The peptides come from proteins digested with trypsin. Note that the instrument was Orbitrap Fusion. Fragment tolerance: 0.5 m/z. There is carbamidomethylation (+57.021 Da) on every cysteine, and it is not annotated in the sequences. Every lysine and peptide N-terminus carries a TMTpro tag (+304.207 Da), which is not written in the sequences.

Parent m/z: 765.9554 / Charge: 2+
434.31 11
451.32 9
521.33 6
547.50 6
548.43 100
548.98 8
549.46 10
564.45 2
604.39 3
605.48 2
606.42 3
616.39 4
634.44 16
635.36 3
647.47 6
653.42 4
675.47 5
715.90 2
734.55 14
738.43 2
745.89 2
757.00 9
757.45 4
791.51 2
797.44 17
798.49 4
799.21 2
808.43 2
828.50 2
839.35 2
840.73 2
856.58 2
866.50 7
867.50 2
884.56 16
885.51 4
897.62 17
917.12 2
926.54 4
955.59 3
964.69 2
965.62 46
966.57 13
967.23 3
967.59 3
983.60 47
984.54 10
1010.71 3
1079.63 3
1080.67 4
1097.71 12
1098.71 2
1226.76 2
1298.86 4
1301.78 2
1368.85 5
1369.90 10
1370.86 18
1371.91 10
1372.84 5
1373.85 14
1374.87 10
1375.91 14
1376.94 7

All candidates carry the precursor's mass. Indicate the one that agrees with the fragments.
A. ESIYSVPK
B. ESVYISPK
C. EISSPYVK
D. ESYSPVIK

A, i.e. ESIYSVPK.

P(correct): 0.99
Peak annotations: 548.43 y2, 983.60 b6, 965.62 b6-H2O, 897.62 y5, 797.44 b4, 884.56 b5, 634.44 b3, 734.55 y4, 966.57 b6-H2O 13C, 1097.71 y7, 434.31 b1, 984.54 b6 13C, 451.32 y1, 757.00 p-H2O²⁺, 866.50 b5-H2O, 647.47 y3, 521.33 b2, 616.39 b3-H2O, 798.49 b4 13C, 885.51 b5 13C, 955.59 a6, 635.36 b3 13C, 1079.63 y7-H2O, 606.42 a3, 1010.71 y6, 867.50 b5-H2O 13C, 1098.71 y7 13C